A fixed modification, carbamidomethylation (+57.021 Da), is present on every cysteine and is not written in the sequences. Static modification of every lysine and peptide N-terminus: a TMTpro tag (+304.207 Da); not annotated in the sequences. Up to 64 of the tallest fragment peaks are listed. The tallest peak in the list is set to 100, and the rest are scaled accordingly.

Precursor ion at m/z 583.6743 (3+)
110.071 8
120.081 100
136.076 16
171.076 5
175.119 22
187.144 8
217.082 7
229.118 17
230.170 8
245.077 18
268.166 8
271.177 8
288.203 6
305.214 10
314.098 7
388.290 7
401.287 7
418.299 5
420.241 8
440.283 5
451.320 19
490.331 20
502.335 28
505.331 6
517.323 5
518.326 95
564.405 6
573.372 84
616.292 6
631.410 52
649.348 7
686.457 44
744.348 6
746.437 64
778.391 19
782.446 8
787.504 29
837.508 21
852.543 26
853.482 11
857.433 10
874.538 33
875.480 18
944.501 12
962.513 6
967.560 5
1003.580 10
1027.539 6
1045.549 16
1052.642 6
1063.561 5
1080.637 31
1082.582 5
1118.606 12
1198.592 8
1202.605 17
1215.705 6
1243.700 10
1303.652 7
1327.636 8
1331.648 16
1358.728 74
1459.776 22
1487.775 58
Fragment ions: 175.119 y1 | 288.203 y2 | 401.287 y3 | 502.335 y4 | 573.372 y5 | 686.457 y6 | 787.504 y7 | 874.538 y8 | 1003.580 y9 | 1118.606 y10 | 518.326 b3 | 631.410 b4 | 746.437 b5 | 875.480 b6 | 962.513 b7 | 1063.561 b8 | 271.177 y2-17 | 944.501 b7-18 | 1045.549 b8-18 | 490.331 a3 | 217.082 int. ES | 229.118 int. LD | 245.077 int. DE | 305.214 tag ion
Sequence: GGVLDESTIATILR
Chance of being right: 99%
Formula: C70[13C]7H134N18[15N]2O25 | Matched intensity: 50% | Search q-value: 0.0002 | Source protein: Serine/threonine-protein kinase OSR1 (Oxsr1, A0A8I5ZNK2) | Position in protein: 115-128 | Protein's organism: Rattus norvegicus | Precursor neutral mass: 1748.001 Da | Order taken from the database: G1-V3
Looks chimeric with: TENELLQMFYR (3+, m/z 583.30): 616.292 y4 | 649.348 b3 | 744.348 y5 | 778.391 b4 | 857.433 y6

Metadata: This sample is of Rattus norvegicus origin. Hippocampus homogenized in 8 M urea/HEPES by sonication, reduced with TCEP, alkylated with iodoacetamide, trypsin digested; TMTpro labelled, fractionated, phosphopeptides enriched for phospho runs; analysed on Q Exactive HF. Sample details: material: hippocampus; time: young adult (8 weeks old at start); tmt mix: ethanol gavage and water gavage rats; fraction: 5. The enzyme used for digestion was trypsin. Instrument for these spectra: Q Exactive HF.